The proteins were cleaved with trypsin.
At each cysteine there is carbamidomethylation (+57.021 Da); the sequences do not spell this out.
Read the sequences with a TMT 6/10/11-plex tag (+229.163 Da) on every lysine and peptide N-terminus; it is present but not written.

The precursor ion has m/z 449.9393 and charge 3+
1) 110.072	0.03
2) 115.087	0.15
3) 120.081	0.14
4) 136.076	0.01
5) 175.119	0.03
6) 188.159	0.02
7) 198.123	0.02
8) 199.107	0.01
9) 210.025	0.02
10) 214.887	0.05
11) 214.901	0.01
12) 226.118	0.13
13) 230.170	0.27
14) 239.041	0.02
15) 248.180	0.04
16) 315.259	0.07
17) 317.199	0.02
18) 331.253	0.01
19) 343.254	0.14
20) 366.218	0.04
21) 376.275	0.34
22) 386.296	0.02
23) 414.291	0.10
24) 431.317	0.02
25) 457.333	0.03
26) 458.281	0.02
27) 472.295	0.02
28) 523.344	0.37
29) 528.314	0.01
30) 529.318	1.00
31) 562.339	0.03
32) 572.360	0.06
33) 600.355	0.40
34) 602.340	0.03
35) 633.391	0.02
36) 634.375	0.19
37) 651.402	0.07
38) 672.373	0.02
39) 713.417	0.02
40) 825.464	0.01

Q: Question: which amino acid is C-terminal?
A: K = lysine.

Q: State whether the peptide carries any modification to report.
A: No, nothing to report.

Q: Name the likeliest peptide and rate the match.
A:
- LADAPQFK	secure

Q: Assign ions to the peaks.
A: 376.275 is y1, 523.344 is y2, 651.402 is y3, 343.254 is b1, 414.291 is b2, 529.318 is b3, 600.355 is b4, 825.464 is b6, 633.391 is y3-H2O, 634.375 is y3-NH3, 366.218 is y4-NH3++, 315.259 is a1, 386.296 is a2, 572.360 is a4, 198.123 is internal PQ-CO, 226.118 is internal PQ, 120.081 is imm(F), 230.170 is tag ion

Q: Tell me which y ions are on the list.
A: y1, y2 and y3.

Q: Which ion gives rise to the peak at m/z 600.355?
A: Identity of m/z 600.355: b4 - the first 4 residues (LADA), charge 1+.